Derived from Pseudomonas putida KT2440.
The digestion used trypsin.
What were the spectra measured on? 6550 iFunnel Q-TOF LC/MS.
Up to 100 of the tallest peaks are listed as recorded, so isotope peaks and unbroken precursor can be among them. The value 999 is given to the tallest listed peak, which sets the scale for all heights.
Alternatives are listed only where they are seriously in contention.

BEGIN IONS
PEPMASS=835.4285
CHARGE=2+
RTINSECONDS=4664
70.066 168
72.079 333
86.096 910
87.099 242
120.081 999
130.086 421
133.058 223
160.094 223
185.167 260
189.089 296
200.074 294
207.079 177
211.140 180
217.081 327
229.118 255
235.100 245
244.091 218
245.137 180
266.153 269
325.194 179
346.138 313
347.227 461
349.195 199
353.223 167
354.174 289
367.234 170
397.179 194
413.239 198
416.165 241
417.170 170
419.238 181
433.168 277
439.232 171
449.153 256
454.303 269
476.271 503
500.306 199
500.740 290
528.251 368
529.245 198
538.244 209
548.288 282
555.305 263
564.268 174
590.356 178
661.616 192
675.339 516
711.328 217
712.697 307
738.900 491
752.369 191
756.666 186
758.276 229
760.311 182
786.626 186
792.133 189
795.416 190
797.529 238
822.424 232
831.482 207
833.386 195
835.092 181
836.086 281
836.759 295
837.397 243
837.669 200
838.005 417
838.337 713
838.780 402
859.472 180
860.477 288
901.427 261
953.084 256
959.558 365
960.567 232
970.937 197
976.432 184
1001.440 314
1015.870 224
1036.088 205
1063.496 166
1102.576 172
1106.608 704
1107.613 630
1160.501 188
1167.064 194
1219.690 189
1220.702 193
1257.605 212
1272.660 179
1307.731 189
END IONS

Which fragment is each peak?
347.23 -> y3, 476.27 -> y4, 831.48 -> y7, 959.56 -> y8, 1106.61 -> y9, 1219.69 -> y10, 217.08 -> b2, 564.27 -> b5, 711.33 -> b6, 130.09 -> y1-NH3, 346.14 -> b3-H2O, 433.17 -> b4-H2O, 1063.50 -> b9-H2O, 189.09 -> a2, 86.10 -> imm L/I, 120.08 -> imm F, 960.57 -> y8 isotope, 1107.61 -> y9 isotope, 1220.70 -> y10 isotope

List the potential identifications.
ESFSLFQELLESIK
P(correct): 0.99